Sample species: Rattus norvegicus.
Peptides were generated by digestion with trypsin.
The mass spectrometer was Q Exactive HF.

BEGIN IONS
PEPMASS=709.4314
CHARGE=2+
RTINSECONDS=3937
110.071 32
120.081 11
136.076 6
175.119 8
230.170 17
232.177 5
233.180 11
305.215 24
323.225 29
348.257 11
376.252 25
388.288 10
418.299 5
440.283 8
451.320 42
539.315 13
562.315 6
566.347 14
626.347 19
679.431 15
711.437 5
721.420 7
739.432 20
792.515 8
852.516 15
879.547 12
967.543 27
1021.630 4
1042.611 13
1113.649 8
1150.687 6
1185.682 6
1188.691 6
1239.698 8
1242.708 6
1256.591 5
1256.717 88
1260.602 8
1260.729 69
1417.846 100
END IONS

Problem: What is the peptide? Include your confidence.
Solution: [+304.2071]-AYSLLDK[+304.2071] (confidence 0.99)

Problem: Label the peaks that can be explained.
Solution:
136.076	Y immonium
305.215	tag ion
348.257	a1
376.252	b1
451.320	y1
539.315	b2
566.347	y2
626.347	b3
679.431	y3
711.437	a4
721.420	b4-H2O
739.432	b4
792.515	y4
852.516	b5
879.547	y5
967.543	b6
1042.611	y6
1417.846	prec